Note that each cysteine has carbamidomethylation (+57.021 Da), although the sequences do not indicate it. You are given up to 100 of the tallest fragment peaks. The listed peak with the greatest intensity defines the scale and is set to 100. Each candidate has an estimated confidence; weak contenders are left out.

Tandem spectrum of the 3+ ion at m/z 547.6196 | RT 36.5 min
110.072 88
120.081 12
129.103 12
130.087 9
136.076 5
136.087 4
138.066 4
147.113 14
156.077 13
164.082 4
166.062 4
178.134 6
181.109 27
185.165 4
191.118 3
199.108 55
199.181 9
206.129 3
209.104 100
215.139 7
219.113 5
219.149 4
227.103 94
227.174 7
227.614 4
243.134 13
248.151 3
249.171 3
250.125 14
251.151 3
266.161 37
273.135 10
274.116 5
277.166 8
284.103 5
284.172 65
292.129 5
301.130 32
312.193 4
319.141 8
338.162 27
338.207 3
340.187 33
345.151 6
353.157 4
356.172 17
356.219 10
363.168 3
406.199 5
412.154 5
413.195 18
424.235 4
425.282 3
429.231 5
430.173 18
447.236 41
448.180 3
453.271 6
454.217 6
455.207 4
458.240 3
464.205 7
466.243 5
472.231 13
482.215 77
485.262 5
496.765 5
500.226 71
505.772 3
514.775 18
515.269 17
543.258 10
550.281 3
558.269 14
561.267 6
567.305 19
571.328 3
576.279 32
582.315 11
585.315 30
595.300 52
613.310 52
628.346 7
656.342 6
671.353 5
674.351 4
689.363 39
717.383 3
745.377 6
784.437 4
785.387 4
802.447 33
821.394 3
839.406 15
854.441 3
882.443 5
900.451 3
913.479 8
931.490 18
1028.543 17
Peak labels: 209.10 -> b2+; 227.10 -> PE internal; 110.07 -> imm(H); 482.22 -> b5-H2O+; 500.23 -> b5+; 284.17 -> y2+; 199.11 -> PE-CO internal; 595.30 -> b6-H2O+; 613.31 -> b6+; 447.24 -> y3+; 689.36 -> y5+; 266.16 -> y2-H2O+; 340.19 -> IPE internal; 802.45 -> y6+; 576.28 -> y4+; 301.13 -> YH internal; 585.32 -> a6+; 338.16 -> b3-H2O+; 181.11 -> a2+; 931.49 -> y7+; 430.17 -> EYH internal; 514.78 -> y8++; 413.20 -> b4+; 1028.54 -> y8+; 356.17 -> b3+; 839.41 -> b8+; 558.27 -> y4-H2O+; 147.11 -> y1+; 472.23 -> a5+; 243.13 -> EI internal; 129.10 -> y1-H2O+; 120.08 -> imm(F); 582.32 -> PEIIE internal; 543.26 -> IEYH internal; 273.14 -> YH-CO internal; 356.22 -> EII internal; 199.18 -> II-CO internal; 130.09 -> y1-NH3+; 913.48 -> y7-H2O+; 227.17 -> II internal; 215.14 -> EI-CO internal; 453.27 -> IPEI internal; 745.38 -> PEIIEY internal; 292.13 -> FGS internal; 429.23 -> y11+++; 671.35 -> y5-H2O+; 485.26 -> EIIE internal; 274.12 -> FGS-H2O internal; 406.20 -> IEY internal; 136.08 -> imm(Y); 219.11 -> AF internal; 784.44 -> y6-H2O+; 505.77 -> y8-H2O++; 191.12 -> AF-CO internal; 821.39 -> b8-H2O+; 363.17 -> AFGS internal; 338.21 -> EII-H2O internal
Matches:
1. HAFGSIPEIIEYHK (0.99)
Mods: none
Theoretical neutral mass: 1639.8358 Da
Explained intensity: 85%
Backbone bonds with an ion: 12 of 13
Observed mass: 1639.837 Da

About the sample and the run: Spectra were acquired by HCD fragmentation. Origin: chemical peptide synthesis.